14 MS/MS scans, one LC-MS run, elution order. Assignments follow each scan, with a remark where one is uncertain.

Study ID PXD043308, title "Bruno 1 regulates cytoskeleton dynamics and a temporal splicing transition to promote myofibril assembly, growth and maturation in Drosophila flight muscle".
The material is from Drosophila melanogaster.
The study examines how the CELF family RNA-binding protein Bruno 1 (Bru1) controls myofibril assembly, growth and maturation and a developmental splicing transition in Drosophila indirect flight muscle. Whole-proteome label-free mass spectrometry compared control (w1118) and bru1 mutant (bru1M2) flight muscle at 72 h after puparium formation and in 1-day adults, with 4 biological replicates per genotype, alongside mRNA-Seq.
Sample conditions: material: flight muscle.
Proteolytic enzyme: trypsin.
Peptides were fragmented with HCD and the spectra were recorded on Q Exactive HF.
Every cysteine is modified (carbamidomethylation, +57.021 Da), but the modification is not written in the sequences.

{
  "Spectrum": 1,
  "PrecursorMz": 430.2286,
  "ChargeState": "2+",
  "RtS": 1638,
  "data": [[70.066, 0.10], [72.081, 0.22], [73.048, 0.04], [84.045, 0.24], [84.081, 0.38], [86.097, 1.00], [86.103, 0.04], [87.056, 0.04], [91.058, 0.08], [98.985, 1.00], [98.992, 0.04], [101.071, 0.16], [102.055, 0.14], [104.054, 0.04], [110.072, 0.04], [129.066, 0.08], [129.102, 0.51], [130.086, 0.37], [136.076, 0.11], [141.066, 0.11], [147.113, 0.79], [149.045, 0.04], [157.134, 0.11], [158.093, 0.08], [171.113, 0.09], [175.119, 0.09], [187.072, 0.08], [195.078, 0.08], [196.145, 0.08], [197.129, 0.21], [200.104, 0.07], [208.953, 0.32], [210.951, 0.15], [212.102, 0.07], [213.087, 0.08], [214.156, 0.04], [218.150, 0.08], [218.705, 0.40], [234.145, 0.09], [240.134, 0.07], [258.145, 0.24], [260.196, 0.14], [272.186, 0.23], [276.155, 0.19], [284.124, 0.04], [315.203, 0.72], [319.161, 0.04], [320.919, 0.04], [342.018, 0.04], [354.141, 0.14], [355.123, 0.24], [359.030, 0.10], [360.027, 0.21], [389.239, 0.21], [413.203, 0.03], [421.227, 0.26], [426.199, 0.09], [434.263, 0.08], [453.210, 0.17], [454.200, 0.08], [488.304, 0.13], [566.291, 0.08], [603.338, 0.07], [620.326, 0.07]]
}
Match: QGADVLEK 0.99
Calculated monoisotopic mass: 858.4447 Da
Observed mass: 858.443 Da
Stretches of unproven order: Q1-A3
Peak annotations: {"imm. V": 72.081, "imm. E-H2O": 84.045, "imm. K-NH3": 84.081, "imm. L/I": 86.097, "a1": 101.071, "imm. E": 102.055, "y1-H2O": 129.102, "y1-NH3": 130.086, "y1": 147.113, "a2": 158.093, "y2-H2O": 258.145, "y2": 276.155, "b4-H2O": 354.141, "b4-NH3": 355.123, "y3": 389.239, "parent-H2O 2+": 421.227, "b5-H2O": 453.210, "b5-NH3": 454.200, "y4": 488.304, "b6-H2O": 566.291, "y5": 603.338}

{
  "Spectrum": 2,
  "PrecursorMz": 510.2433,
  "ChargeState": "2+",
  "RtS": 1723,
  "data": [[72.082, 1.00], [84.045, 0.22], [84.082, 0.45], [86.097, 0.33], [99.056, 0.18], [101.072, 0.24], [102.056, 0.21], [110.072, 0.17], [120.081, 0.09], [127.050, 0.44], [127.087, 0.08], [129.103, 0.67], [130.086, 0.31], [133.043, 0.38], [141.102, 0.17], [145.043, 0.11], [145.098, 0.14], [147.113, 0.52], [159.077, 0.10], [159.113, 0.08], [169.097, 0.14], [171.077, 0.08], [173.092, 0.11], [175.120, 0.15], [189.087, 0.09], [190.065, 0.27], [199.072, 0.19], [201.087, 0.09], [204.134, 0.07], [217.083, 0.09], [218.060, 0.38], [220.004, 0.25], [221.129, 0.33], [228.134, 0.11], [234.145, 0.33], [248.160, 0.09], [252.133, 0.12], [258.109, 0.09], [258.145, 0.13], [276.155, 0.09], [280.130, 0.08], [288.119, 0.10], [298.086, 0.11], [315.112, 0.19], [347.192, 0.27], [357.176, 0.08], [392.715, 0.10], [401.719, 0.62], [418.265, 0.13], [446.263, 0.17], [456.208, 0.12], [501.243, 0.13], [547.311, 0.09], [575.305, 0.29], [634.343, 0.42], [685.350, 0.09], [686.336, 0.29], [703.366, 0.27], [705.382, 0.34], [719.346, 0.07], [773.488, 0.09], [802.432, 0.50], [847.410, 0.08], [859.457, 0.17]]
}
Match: CGPASEALSK 0.99
Calculated monoisotopic mass: 1018.4753 Da
Observed mass: 1018.472 Da
Stretches of unproven order: A7-L8
Peak annotations: {"imm. E-H2O": 84.045, "imm. K-NH3": 84.082, "imm. L/I": 86.097, "imm. E": 102.056, "y1-H2O": 129.103, "y1-NH3": 130.086, "a1": 133.043, "y1": 147.113, "a2": 190.065, "b2": 218.060, "y2": 234.145, "int(ASE)": 288.119, "b3": 315.112, "y8-H2O 2+": 392.715, "y8 2+": 401.719, "y4": 418.265, "int(PASEA)": 456.208, "parent-H2O 2+": 501.243, "y5": 547.311, "y6": 634.343, "y7": 705.382, "y8": 802.432, "y9": 859.457}

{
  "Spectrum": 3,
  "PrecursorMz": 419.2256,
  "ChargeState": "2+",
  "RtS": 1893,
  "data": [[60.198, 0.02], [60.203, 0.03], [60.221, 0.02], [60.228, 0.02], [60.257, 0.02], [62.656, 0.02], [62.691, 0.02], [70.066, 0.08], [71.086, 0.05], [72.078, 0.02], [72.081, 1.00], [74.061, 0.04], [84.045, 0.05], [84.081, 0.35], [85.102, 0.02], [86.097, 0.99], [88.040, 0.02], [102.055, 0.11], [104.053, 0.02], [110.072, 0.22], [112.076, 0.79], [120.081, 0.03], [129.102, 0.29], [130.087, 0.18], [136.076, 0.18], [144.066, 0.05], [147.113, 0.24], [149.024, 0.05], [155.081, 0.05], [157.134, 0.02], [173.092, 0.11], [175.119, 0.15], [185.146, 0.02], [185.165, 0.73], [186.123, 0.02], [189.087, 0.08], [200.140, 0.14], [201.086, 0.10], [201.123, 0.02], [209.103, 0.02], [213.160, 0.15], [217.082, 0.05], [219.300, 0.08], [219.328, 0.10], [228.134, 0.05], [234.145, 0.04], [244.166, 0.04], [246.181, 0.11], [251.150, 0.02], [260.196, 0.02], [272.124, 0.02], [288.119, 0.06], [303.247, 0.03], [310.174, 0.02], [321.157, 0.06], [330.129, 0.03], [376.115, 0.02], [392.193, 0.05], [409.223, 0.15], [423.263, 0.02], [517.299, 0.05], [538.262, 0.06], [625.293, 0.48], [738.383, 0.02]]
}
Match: VLSEAYR 0.98
Calculated monoisotopic mass: 836.4392 Da
Observed mass: 836.437 Da
Stretches of unproven order: A5-Y6
Peak annotations: {"imm. V": 72.081, "imm. E-H2O": 84.045, "imm. L/I": 86.097, "imm. E": 102.055, "imm. Y": 136.076, "int(EA-CO)": 173.092, "y1": 175.119, "a2": 185.165, "int(SE-CO)": 189.087, "int(EA)": 201.086, "int(LS)": 201.123, "b2": 213.160, "int(SE)": 217.082, "int(SEA)": 288.119, "y2-NH3": 321.157, "y3-NH3": 392.193, "y3": 409.223, "y4": 538.262, "y5": 625.293, "y6": 738.383}

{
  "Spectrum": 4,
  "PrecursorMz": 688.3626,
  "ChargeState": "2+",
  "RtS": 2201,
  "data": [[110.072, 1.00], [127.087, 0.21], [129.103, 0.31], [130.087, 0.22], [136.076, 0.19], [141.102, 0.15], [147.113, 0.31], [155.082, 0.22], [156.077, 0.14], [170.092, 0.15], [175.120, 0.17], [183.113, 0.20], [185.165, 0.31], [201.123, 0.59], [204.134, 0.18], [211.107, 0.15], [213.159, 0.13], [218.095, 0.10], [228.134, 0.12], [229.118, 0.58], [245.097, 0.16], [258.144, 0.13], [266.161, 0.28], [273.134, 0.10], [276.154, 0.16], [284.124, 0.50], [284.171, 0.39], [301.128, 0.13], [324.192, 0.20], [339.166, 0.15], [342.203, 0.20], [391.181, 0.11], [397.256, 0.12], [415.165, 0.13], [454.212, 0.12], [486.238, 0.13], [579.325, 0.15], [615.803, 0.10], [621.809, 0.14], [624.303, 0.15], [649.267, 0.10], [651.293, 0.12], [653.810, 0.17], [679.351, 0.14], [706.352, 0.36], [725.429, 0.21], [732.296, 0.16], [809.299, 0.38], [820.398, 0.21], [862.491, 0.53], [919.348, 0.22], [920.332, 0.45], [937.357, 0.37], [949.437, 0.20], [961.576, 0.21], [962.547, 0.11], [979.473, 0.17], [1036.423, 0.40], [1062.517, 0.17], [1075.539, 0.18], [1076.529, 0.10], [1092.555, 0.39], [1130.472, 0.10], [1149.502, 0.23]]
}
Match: GPEMVHNTLLHK 0.99
Calculated monoisotopic mass: 1374.7078 Da
Observed mass: 1374.711 Da
Stretches of unproven order: G1-P2, N7-L9
Peak annotations: {"imm. H": 110.072, "a2": 127.087, "y1-H2O": 129.103, "y1-NH3": 130.087, "y1": 147.113, "b2": 155.082, "y2-H2O": 266.161, "b3": 284.124, "y2": 284.171, "y3": 397.256, "b4": 415.165, "b6": 651.293, "parent-H2O 2+": 679.351, "y6": 725.429, "y7": 862.491, "b9": 979.473, "b10-NH3": 1075.539, "b10": 1092.555}
Another precursor seems to contribute: APM[+15.9949]IENPNYQGK, 2+, precursor 689.33. Ions: y2 204.134, y6 706.352, y7 820.398, y8 949.437, y9 1062.517

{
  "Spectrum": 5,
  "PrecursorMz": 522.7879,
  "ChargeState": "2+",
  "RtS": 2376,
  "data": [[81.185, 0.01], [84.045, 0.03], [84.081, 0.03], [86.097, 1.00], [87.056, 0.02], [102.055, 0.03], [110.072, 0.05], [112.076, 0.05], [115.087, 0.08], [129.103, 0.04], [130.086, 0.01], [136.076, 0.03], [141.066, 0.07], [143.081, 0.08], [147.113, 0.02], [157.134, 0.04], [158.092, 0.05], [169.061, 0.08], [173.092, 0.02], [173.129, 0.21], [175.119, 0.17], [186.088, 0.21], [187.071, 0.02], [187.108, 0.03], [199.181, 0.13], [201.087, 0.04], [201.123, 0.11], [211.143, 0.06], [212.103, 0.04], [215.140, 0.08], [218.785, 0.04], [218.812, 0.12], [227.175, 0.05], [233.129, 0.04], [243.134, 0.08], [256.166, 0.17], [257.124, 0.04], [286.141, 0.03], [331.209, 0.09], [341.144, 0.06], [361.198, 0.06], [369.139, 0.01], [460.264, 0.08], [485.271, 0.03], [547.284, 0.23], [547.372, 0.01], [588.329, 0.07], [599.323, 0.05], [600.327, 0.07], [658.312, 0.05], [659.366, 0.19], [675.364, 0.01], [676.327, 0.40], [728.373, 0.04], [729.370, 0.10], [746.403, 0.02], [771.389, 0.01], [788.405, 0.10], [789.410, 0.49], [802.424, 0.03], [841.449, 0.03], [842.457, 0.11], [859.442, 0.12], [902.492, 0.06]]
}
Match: AAILESEGVR 0.99
Calculated monoisotopic mass: 1043.5611 Da
Observed mass: 1043.561 Da
Stretches of unproven order: S6-E7
Peak annotations: {"imm. E-H2O": 84.045, "imm. L/I": 86.097, "imm. E": 102.055, "a2": 115.087, "b2": 143.081, "y1-NH3": 158.092, "int(EG-H2O)": 169.061, "y1": 175.119, "int(EG)": 187.071, "int(IL-CO)": 199.181, "int(LE-CO)": 215.140, "int(IL)": 227.175, "int(LE)": 243.134, "b3": 256.166, "int(EGV)": 286.141, "y3": 331.209, "y5": 547.284, "y6-H2O": 658.312, "y6": 676.327, "b8": 771.389, "y7": 789.410, "y8": 902.492}
Another precursor seems to contribute: ANAEAQVWR, 2+, precursor 522.76. Ions: b2 186.088, b3 257.124, y2 361.198, y3 460.264, y4 588.329, y5 659.366, y6 788.405, y7 859.442

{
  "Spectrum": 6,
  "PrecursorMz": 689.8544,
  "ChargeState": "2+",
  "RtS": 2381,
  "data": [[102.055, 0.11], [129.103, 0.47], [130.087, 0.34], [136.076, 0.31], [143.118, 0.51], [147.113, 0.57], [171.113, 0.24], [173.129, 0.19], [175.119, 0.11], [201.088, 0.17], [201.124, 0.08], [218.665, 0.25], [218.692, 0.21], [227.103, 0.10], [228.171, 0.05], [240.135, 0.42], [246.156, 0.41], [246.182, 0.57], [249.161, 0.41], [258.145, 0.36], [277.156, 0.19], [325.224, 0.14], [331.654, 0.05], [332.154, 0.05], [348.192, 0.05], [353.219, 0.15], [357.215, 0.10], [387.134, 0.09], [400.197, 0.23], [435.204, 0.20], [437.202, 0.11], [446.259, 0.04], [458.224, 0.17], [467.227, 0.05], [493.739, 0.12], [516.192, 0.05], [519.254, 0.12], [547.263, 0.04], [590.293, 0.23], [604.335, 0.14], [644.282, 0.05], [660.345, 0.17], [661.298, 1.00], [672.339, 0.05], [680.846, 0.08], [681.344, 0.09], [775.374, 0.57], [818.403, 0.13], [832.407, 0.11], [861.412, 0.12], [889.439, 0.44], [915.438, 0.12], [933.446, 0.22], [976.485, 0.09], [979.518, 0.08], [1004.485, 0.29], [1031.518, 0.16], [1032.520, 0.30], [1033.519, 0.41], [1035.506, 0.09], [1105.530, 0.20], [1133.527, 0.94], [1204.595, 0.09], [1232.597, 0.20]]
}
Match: RQDFIDGTAEVK 0.99
Calculated monoisotopic mass: 1377.6888 Da
Observed mass: 1377.694 Da
Stretches of unproven order: R1-D3
Peak annotations: {"imm. E": 102.055, "y1-H2O": 129.103, "y1-NH3": 130.087, "y1": 147.113, "y2-H2O": 228.171, "y2": 246.182, "y3-H2O": 357.215, "b3": 400.197, "y4": 446.259, "b8-H2O 2+": 458.224, "b8 2+": 467.227, "b9-H2O 2+": 493.739, "b4": 547.263, "y6": 604.335, "b5": 660.345, "parent-H2O 2+": 680.846, "parent-NH3 2+": 681.344, "b6": 775.374, "b7": 832.407, "b8-H2O": 915.438, "b8": 933.446, "a9": 976.485, "y9": 979.518, "b9": 1004.485, "a10": 1105.530, "b10": 1133.527, "y11-H2O": 1204.595, "b11": 1232.597}

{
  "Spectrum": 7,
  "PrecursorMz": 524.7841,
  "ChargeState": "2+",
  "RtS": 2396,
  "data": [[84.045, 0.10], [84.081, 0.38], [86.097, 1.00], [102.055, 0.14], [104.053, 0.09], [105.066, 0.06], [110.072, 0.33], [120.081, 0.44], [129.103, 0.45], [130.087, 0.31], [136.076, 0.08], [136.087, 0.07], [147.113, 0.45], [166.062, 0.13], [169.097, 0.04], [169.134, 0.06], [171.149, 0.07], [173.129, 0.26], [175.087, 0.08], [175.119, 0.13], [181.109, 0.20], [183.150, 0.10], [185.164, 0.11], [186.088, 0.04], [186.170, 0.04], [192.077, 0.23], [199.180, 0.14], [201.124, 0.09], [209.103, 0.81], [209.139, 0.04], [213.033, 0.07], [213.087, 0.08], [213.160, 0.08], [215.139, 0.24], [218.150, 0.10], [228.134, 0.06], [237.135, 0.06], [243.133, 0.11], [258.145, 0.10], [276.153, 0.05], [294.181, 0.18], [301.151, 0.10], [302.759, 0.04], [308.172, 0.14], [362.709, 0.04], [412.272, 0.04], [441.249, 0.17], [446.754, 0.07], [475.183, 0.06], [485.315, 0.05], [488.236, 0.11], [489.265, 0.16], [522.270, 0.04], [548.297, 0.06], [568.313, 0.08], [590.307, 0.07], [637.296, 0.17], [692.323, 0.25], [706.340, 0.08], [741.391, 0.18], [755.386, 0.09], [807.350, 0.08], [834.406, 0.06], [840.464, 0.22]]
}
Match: AHVNSVFFK 0.99
Calculated monoisotopic mass: 1047.5502 Da
Observed mass: 1047.554 Da
Stretches of unproven order: N4-V6
Peak annotations: {"imm. K-NH3": 84.081, "imm. H": 110.072, "imm. F": 120.081, "y1-H2O": 129.103, "y1-NH3": 130.087, "y1": 147.113, "a2": 181.109, "b2": 209.103, "y2": 294.181, "int(VNS)": 301.151, "b3": 308.172, "y3": 441.249, "y8 2+": 489.265, "b6-H2O": 590.307, "y6": 741.391, "b7": 755.386, "y7": 840.464}

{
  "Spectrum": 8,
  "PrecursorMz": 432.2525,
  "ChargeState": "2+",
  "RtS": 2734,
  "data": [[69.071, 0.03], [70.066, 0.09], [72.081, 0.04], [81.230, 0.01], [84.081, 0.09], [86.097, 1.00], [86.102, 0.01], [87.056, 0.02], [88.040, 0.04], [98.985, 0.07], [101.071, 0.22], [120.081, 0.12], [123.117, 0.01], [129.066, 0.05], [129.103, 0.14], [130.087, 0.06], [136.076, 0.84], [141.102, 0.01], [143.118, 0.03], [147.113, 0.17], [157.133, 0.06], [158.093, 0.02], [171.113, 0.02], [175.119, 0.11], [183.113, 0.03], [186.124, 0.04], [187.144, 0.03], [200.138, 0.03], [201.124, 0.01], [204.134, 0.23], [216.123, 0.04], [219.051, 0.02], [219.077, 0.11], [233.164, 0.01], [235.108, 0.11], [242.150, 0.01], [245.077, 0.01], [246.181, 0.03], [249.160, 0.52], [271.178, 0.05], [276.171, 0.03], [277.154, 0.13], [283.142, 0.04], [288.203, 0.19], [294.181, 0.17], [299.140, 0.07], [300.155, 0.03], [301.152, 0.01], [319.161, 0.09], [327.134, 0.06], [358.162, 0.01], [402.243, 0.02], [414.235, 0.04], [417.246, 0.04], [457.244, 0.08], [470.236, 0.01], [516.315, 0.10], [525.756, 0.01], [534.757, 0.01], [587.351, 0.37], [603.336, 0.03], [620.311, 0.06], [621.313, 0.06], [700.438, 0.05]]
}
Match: YLAVELR 0.99
Calculated monoisotopic mass: 862.4913 Da
Observed mass: 862.490 Da
Stretches of unproven order: none
Peak annotations: {"imm. V": 72.081, "imm. L/I": 86.097, "imm. Y": 136.076, "int(AV-CO)": 143.118, "y1-NH3": 158.093, "int(AV)": 171.113, "y1": 175.119, "a2": 249.160, "y2-NH3": 271.178, "b2": 277.154, "y2": 288.203, "y5 2+": 294.181, "int(AVE)": 300.155, "y3": 417.246, "y4": 516.315, "y5": 587.351, "y6": 700.438}

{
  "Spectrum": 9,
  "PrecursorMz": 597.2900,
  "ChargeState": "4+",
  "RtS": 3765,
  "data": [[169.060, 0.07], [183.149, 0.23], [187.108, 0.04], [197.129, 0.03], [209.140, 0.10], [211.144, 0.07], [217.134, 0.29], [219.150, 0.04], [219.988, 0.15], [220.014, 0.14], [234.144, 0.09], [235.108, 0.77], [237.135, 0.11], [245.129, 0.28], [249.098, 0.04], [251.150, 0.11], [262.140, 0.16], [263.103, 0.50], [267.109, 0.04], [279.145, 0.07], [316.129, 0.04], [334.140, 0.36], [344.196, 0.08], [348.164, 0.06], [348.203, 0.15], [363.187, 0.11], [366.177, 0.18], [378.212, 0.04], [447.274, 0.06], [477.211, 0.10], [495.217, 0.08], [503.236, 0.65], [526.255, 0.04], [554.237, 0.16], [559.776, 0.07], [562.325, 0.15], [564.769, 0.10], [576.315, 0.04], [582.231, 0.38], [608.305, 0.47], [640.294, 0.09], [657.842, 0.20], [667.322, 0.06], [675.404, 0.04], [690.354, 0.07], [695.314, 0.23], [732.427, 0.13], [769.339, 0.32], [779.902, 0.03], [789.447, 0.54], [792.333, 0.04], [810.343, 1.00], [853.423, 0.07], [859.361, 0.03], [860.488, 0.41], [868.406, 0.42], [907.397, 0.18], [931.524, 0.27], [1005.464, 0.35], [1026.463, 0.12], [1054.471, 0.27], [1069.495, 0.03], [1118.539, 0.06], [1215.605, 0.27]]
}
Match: EGFEHLDPFVPIHVENYTDK 0.99
Calculated monoisotopic mass: 2385.1277 Da
Observed mass: 2385.131 Da
Stretches of unproven order: E1-F3, E4-D7, P8-F9, D19-K20
Peak annotations: {"b2-H2O": 169.060, "int(PI-CO)": 183.149, "int(VP)": 197.129, "int(HV-CO)": 209.140, "int(PI)": 211.144, "int(PF-CO)": 217.134, "int(HV)": 237.135, "int(PF)": 245.129, "int(EH-H2O)": 249.098, "int(HL)": 251.150, "y2": 262.140, "int(EH)": 267.109, "b3-H2O": 316.129, "b3": 334.140, "int(PFV)": 344.196, "b6-H2O 2+": 348.164, "int(PIH)": 348.203, "y3": 363.187, "int(HLD)": 366.177, "int(VPIH)": 447.274, "int(EHLD)": 495.217, "y8 2+": 503.236, "y4": 526.255, "y9 2+": 559.776, "int(PIHVE)": 576.315, "b5-H2O": 582.231, "y10 2+": 608.305, "y5": 640.294, "y11 2+": 657.842, "int(PIHVEN)": 690.354, "b6-H2O": 695.314, "y6": 769.339, "y13 2+": 779.902, "b7-H2O": 810.343, "y7": 868.406, "b8-H2O": 907.397, "y8": 1005.464, "b9-H2O": 1054.471, "y9": 1118.539, "y10": 1215.605}
Another precursor seems to contribute: DFAAGGISAAVSK, 2+, precursor 597.31. Ions: y2 234.144, b2 263.103, y7 675.404, y8 732.427, y9 789.447, y10 860.488, y11 931.524

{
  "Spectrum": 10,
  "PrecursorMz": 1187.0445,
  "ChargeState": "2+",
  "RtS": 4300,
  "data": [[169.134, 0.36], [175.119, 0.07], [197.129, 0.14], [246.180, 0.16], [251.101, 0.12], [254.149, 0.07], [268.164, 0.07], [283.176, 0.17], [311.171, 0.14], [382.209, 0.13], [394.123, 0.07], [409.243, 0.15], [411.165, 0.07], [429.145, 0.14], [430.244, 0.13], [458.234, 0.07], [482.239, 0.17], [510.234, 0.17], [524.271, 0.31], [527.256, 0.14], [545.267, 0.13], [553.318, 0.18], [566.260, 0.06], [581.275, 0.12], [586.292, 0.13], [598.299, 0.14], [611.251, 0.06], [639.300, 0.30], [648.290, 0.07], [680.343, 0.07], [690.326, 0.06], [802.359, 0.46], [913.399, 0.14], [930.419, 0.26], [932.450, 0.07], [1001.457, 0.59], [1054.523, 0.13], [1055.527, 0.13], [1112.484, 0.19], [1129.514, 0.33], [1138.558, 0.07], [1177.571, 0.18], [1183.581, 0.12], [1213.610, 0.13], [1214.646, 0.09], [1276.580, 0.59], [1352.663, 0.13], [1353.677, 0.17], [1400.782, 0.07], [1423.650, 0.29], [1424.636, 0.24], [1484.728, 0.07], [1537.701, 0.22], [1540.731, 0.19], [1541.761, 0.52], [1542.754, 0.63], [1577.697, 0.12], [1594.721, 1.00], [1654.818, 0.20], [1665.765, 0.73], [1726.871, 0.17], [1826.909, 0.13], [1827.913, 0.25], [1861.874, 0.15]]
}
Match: YSFGGPVAGNFFQAQYDDYVK 0.99
Calculated monoisotopic mass: 2372.0750 Da
Observed mass: 2372.074 Da
Stretches of unproven order: Y1-S2, F3-G5, P6-V7, V20-K21
Peak annotations: {"int(PV-CO)": 169.134, "int(PV)": 197.129, "y2": 246.180, "b2": 251.101, "int(GPV)": 254.149, "int(PVA)": 268.164, "int(GGPV)": 311.171, "int(YDD)": 394.123, "y3": 409.243, "y4": 524.271, "y5": 639.300, "b7-H2O": 690.326, "y6": 802.359, "y7-NH3": 913.399, "y7": 930.419, "y8": 1001.457, "y9-NH3": 1112.484, "y9": 1129.514, "y10": 1276.580, "y11": 1423.650, "y12": 1537.701, "y13-NH3": 1577.697, "y13": 1594.721, "y14": 1665.765, "y16": 1861.874}

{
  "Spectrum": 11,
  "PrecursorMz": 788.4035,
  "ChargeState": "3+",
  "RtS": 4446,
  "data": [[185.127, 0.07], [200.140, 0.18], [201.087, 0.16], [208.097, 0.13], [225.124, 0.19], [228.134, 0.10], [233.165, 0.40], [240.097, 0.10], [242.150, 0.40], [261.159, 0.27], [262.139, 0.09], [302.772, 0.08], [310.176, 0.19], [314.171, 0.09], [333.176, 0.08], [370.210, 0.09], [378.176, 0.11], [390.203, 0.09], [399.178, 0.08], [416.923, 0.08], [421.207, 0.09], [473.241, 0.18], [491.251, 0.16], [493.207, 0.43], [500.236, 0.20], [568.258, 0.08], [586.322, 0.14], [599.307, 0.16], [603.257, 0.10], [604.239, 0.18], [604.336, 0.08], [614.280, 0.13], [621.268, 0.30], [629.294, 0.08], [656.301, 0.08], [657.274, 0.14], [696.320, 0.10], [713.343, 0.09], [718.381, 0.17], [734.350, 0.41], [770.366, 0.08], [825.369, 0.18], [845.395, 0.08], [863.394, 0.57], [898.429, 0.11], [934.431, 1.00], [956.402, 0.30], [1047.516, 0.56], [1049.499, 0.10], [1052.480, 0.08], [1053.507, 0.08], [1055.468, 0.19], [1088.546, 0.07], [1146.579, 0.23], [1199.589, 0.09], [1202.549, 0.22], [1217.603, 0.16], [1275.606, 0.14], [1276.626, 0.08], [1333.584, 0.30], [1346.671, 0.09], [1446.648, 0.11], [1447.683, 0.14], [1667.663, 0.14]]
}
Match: IFETINPTTAEVIAEIQCADK 0.90
Calculated monoisotopic mass: 2362.1726 Da
Observed mass: 2362.189 Da
Stretches of unproven order: I1-F2, P7-T9, D20-K21
Peak annotations: {"int(IA)": 185.127, "int(IN-CO)": 200.140, "int(AE)": 201.087, "int(IN)": 228.134, "a2": 233.165, "b2": 261.159, "y2": 262.139, "int(IAE)": 314.171, "y3": 333.176, "b3": 390.203, "b4-H2O": 473.241, "b4": 491.251, "y4": 493.207, "int(PTTAE)": 500.236, "b5-H2O": 586.322, "int(PTTAEV)": 599.307, "y5-H2O": 603.257, "y5-NH3": 604.239, "b5": 604.336, "y5": 621.268, "b6": 718.381, "y6": 734.350, "y7": 863.394, "y8": 934.431, "y9": 1047.516, "b10": 1088.546, "y10": 1146.579, "b11-H2O": 1199.589, "b11": 1217.603, "y11": 1275.606, "y12": 1346.671}
Another precursor seems to contribute: LQQFFNHIMFVMEQEEYK, 3+, precursor 787.71. Ions: b2 242.150, y2 310.176, b3 370.210, y4 568.258, y5 696.320, y7 956.402, y8 1055.468, y10 1333.584

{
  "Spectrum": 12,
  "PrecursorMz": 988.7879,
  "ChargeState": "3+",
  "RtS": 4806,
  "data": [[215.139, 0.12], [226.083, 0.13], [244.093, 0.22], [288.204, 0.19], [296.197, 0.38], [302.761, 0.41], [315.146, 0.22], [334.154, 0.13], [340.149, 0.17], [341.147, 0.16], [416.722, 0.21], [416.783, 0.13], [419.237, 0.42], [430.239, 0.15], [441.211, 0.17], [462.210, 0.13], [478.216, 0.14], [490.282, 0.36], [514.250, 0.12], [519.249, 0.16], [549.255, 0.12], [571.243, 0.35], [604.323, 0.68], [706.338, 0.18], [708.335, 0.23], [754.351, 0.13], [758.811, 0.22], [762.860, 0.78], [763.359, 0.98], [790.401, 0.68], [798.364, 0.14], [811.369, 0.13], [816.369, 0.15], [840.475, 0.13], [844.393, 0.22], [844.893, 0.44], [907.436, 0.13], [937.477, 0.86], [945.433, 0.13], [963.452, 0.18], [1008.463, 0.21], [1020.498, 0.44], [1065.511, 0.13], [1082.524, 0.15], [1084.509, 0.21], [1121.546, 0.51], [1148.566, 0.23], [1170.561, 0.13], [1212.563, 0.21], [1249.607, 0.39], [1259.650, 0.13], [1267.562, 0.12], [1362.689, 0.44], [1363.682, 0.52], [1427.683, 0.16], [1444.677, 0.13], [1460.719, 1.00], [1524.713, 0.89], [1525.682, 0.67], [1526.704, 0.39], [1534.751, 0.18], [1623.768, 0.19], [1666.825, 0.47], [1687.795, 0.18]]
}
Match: VTEDGSVQFWQYPSQQM[+15.9949]FWNAMLR 0.99
Calculated monoisotopic mass: 2963.3371 Da
Observed mass: 2963.342 Da
Stretches of unproven order: V1-Q8, W10-Q11, S14-Q15, L23-R24
Peak annotations: {"y2": 288.204, "y3": 419.237, "int(PSQQ)": 441.211, "y4": 490.282, "b6-H2O": 571.243, "y5": 604.323, "y12-NH3 2+": 754.351, "y12 2+": 762.860, "y12 2+ M+1": 763.359, "y6": 790.401, "b8-H2O": 798.364, "b8": 816.369, "y13 2+": 844.393, "y13 2+ M+1": 844.893, "y7": 937.477, "b9-H2O": 945.433, "b9": 963.452, "y8": 1084.509, "y9-CH4SO": 1148.566, "y9": 1212.563, "y11": 1427.683, "y12-CH4SO": 1460.719, "y12": 1524.713, "y13-CH4SO": 1623.768, "y13": 1687.795}

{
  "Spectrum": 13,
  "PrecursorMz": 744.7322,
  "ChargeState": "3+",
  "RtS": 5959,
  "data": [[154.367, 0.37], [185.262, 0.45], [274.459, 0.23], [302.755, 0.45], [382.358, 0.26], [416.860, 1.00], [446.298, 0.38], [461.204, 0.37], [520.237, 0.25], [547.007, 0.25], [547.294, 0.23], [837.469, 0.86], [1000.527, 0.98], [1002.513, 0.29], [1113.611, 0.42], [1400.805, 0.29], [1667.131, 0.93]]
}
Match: QTTFLSGLGDVLYDYLSIVK 0.60
Observed mass: 2231.175 Da
Peak annotations: {"y4": 446.298, "b4-NH3": 461.204, "y7": 837.469, "y8": 1000.527, "y9": 1113.611}

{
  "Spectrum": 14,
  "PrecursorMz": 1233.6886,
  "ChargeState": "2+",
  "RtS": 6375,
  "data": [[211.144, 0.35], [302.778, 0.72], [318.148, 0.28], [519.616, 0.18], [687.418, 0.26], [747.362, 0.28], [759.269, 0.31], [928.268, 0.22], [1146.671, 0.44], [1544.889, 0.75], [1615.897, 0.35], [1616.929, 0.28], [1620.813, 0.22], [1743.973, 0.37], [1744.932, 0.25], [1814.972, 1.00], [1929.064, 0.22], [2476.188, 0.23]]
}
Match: EQAPLIAQAGDLIAQFLGLATGLR 0.60
Observed mass: 2465.363 Da
Peak annotations: {"y7": 687.418, "y11": 1146.671, "y15": 1544.889, "y16": 1615.897, "y17": 1743.973}